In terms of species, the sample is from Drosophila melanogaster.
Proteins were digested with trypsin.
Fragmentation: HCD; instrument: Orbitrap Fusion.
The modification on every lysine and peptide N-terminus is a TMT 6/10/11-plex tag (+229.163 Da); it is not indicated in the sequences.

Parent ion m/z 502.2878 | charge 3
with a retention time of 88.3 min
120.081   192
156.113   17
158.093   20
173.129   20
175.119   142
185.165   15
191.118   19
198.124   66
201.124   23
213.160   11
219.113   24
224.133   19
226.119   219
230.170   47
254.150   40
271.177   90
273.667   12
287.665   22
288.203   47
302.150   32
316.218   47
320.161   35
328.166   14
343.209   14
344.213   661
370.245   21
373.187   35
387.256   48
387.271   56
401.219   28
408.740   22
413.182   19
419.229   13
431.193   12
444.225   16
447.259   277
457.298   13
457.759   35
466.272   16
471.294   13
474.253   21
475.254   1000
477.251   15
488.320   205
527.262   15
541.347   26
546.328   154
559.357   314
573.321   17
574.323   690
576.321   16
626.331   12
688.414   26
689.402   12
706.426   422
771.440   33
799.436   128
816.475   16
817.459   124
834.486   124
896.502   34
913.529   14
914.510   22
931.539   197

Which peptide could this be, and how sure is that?
NMVPQFATVIR (prob. 0.99)

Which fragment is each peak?
120.081: imm(F), 158.093: y(1)-NH3, 173.129: internal TV-CO, 175.119: y(1), 185.165: internal VI-CO, 191.118: internal FA-CO, 198.124: internal PQ-CO, 201.124: internal TV, 213.160: internal VI, 219.113: internal FA, 226.119: internal PQ, 230.170: intact tag, 271.177: y(2)-NH3, 288.203: y(2), 302.150: internal FAT-H2O, 316.218: a(1), 320.161: internal FAT, 344.213: b(1), 370.245: y(3)-NH3, 373.187: internal PQF, 387.271: y(3), 408.740: y(7)-H2O++, 419.229: internal FATV, 444.225: internal PQFA, 447.259: a(2), 457.759: y(8)-NH3++, 466.272: y(8)++, 471.294: y(4)-NH3, 475.254: b(2), 488.320: y(4), 541.347: y(5)-H2O, 546.328: a(3), 559.357: y(5), 574.323: b(3), 688.414: y(6)-H2O, 689.402: y(6)-NH3, 706.426: y(6), 771.440: a(5), 799.436: b(5), 816.475: y(7)-H2O, 817.459: y(7)-NH3, 834.486: y(7), 913.529: y(8)-H2O, 914.510: y(8)-NH3, 931.539: y(8)

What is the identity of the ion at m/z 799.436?
It is b(5) at m/z 799.436: the first 5 residues (NMVPQ), charge 1+.

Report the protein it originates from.
Sodium/potassium-transporting ATPase subunit alpha (Atpalpha, P13607), residues 181 to 191 (not unique: other genes encoding it, 4).